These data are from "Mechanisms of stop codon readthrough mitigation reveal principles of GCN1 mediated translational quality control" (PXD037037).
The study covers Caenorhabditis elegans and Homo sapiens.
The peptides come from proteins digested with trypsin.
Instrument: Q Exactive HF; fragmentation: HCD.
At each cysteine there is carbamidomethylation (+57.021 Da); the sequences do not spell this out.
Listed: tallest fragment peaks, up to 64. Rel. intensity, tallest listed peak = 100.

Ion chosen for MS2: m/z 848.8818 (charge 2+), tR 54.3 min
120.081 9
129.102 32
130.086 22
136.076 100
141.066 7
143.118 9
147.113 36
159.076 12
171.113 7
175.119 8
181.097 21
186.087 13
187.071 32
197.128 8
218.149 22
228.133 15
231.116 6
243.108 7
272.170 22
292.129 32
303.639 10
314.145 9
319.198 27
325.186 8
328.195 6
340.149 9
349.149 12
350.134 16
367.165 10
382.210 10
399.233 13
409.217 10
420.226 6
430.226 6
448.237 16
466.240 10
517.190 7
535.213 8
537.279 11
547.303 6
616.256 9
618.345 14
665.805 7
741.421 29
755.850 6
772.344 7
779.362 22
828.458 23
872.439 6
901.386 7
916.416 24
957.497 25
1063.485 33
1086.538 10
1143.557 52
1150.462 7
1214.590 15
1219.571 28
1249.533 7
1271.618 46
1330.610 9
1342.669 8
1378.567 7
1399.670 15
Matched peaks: -
Proposed sequence: not identified
Measured neutral mass: 1695.749 Da